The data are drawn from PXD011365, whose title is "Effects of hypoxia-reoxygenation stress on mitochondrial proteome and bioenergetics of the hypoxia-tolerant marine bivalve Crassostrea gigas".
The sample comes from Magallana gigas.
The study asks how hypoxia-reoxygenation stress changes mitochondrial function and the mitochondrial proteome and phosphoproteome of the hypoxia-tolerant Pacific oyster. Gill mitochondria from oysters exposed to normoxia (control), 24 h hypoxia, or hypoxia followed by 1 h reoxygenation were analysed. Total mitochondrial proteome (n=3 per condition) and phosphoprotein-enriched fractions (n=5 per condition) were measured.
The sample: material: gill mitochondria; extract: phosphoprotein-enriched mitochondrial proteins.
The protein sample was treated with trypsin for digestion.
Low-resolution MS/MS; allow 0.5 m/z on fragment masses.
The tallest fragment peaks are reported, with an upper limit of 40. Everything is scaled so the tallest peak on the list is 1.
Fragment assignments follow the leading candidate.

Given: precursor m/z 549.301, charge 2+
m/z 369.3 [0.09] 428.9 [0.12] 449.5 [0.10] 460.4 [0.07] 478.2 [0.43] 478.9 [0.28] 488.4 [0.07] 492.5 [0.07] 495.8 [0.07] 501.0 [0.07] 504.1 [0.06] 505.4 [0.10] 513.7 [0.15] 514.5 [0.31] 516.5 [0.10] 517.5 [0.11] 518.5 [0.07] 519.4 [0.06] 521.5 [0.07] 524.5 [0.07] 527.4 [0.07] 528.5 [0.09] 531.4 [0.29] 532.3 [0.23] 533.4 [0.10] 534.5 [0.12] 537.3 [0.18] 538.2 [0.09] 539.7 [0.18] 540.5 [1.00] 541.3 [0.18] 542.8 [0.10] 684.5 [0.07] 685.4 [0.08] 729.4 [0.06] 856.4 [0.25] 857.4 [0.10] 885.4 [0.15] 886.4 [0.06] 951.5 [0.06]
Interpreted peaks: y4 (460.4) | y6 +SH (684.5) | y8 +GD (856.4) | y8^2 (428.9) | y9^2 +V (478.2) | b6 (501.0) | b10 (951.5) | p-H2O^2 (540.5) | y8+i (857.4)
ID: AAVGDSHTVLK - 99%
PTMs: none
Monoisotopic mass: 1096.5877 Da
Observed mass: 1096.587 Da